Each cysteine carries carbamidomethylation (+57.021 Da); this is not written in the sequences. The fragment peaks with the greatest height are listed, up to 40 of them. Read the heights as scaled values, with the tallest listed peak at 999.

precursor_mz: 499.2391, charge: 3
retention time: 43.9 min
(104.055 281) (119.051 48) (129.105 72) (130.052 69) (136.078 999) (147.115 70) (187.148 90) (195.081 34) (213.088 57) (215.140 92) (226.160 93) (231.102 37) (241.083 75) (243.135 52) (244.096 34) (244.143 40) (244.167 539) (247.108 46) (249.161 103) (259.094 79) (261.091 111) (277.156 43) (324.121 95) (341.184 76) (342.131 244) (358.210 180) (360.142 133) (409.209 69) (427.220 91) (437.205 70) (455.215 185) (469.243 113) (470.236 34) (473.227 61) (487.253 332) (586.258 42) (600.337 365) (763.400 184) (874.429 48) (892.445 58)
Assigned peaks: 136.078 is imm Y | 244.167 is y2 | 600.337 is y5 | 487.253 is y4 | 104.055 is imm M | 342.131 is b3-H2O | 455.215 is b4-H2O | 763.400 is y6 | 358.210 is y3 | 360.142 is b3 | 469.243 is y4-H2O | 261.091 is ME internal | 249.161 is YL-CO internal | 215.140 is TL internal | 259.094 is b2 | 341.184 is y3-NH3 | 241.083 is b2-H2O | 129.105 is y1-H2O | 147.115 is y1 | 473.227 is b4 | 892.445 is y7 | 243.135 is LE internal | 874.429 is y7-H2O | 277.156 is YL internal | 586.258 is b5-H2O | 244.096 is EN internal
Putative IDs:
1. EETLMEYLENPK (confidence 0.99)
PTMs: none
Monoisotopic mass: 1494.6912 Da
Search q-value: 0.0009
Residues the ladder does not order: none

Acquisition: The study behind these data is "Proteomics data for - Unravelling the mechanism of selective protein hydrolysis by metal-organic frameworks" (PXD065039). The sample was obtained from Bos taurus. Experimental condition: material: purified myoglobin; treatment: UiO-66 hydrolysis. The sample was digested using trypsin. Measurements were performed with Q Exactive HF as the instrument.